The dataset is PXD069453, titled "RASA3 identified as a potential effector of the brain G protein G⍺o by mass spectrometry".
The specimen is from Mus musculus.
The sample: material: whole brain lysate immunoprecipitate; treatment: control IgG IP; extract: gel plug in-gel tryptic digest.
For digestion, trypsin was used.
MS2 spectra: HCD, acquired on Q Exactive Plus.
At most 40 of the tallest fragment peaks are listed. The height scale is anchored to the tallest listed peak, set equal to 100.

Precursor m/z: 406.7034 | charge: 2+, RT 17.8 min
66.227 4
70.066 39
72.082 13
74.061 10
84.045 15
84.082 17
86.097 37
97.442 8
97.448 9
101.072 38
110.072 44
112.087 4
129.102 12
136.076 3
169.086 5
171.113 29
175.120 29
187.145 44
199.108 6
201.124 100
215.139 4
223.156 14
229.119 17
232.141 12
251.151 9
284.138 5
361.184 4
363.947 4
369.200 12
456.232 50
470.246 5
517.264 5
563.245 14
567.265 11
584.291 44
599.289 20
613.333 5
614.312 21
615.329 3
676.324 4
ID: DLQSHGR
Confidence in the match: confident
Calculated monoisotopic mass: 811.3937 Da; Precursor error: -1.7 ppm; Matched intensity: 57%; Cleavages seen: 5 of 6; Protein match: Prickle-like protein 2 (Prickle2, Q80Y24); Observed mass: 811.392 Da
What each peak is: 84.045 (imm Q-NH3), 86.097 (imm L/I), 101.072 (imm Q), 110.072 (imm H), 112.087 (imm R-NH3), 175.120 (y1), 201.124 (a2), 229.119 (b2), 232.141 (y2), 284.138 (y5-NH3(2+)), 369.200 (y3), 456.232 (y4), 567.265 (y5-NH3), 584.291 (y5)